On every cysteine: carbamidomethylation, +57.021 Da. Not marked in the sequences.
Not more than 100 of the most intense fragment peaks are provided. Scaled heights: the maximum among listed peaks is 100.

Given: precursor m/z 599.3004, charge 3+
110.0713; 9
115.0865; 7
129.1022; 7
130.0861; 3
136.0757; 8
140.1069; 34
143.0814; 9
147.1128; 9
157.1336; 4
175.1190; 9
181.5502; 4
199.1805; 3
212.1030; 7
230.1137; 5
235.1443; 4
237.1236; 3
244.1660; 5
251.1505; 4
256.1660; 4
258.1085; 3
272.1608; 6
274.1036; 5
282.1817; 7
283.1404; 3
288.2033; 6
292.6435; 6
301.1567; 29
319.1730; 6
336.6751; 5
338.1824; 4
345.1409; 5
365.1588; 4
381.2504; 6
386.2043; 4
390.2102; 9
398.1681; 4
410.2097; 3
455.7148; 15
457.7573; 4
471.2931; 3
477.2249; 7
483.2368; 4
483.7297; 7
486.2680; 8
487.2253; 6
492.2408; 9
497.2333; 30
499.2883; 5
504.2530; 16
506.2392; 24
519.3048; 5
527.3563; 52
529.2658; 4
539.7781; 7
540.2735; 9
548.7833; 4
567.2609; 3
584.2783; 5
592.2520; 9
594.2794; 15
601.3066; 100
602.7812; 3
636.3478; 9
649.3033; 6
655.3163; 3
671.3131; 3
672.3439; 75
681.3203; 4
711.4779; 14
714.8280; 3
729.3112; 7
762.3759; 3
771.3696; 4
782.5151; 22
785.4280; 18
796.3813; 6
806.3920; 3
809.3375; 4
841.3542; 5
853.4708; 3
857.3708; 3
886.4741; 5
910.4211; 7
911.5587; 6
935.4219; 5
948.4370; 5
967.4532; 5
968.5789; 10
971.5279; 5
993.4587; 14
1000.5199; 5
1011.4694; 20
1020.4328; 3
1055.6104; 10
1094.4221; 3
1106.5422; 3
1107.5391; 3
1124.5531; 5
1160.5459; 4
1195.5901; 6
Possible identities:
- K[+56.0262]SNIHCNTIAPNAGSR (prob. 0.85)
Molecular formula: C73H122N26O25S
Calculated mass: 1794.8795 Da
Explained intensity: 55%
Protein match: Peroxisomal multifunctional enzyme type 2 (HSD17B4, P51659)
Precursor neutral mass: 1794.879 Da
Order not fixed by the main ion series: G14-S15
Explained peaks: 110.07 [immonium H], 157.13 [a1], 175.12 [y1], 212.10 [int. PN], 244.17 [a2], 251.15 [int. IH], 272.16 [b2], 282.18 [int. IAP], 283.14 [int. APN], 292.64 [y6-NH3^2], 301.16 [y6^2], 319.17 [y3], 336.68 [y7^2], 386.20 [b3], 390.21 [y4], 455.71 [b7^2], 471.29 [a4], 487.23 [y5-NH3], 497.23 [b8-H2O^2], 499.29 [b4], 504.25 [y5], 506.24 [b8^2], 584.28 [y6-NH3], 601.31 [y6], 636.35 [b5], 649.30 [y12^2], 655.32 [y7-NH3], 672.34 [y7], 785.43 [y8], 796.38 [b6], 806.39 [y15^2], 886.47 [y9], 910.42 [b7], 993.46 [b8-H2O], 1000.52 [y10], 1011.47 [b8], 1106.54 [b9-H2O], 1107.54 [b9-H2O+i], 1124.55 [b9], 1160.55 [y11], 1195.59 [b10]

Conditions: Species in the dataset: Escherichia coli and Homo sapiens. Recorded for this sample: strain: A549; material: cells; treatment: no fixation; dose: 1 mM labeling reagent; time: 30 min labeling; medium: Ham's F-12K with 10% FBS. Digestion enzyme: trypsin. Fragmentation was carried out by HCD, with Orbitrap Eclipse as the instrument.